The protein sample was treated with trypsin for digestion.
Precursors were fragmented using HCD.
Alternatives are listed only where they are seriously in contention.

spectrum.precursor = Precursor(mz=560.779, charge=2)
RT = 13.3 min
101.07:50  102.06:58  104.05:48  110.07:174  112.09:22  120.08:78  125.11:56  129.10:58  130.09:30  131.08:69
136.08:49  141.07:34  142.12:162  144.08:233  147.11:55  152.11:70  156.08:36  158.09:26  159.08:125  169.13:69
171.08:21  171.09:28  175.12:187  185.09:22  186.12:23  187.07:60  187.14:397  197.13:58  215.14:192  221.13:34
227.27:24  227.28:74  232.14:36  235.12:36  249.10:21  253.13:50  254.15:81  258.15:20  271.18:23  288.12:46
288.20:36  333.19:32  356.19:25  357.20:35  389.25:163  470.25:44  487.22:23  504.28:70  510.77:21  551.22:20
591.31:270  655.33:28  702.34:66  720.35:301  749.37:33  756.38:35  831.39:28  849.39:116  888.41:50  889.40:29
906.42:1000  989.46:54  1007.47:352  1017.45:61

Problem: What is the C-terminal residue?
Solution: Arginine (R)

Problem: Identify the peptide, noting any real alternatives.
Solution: LTGEESDTLR
Reliability: 0.99

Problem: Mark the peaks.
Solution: 102.06 = imm E, 112.09 = imm R-17, 131.08 = internal-TG-28, 141.07 = internal-TG-18, 158.09 = y1-17, 159.08 = internal-TG, 175.12 = y1, 187.07 = internal-GE, 187.14 = a2, 197.13 = b2-18, 215.14 = b2, 254.15 = b3-18, 271.18 = y2-17, 288.12 = internal-TGE, 288.20 = y2, 389.25 = y3, 504.28 = y4, 591.31 = y5, 702.34 = y6-18, 720.35 = y6, 831.39 = y7-18, 849.39 = y7, 888.41 = y8-18, 906.42 = y8, 989.46 = y9-18, 1007.47 = y9

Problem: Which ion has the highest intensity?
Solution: m/z 906.42 is y8: the last 8 residues (GEESDTLR), charge 1+.

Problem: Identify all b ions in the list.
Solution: b2.

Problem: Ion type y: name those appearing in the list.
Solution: y1, y2, y3, y4, y5, y6, y7, y8 and y9.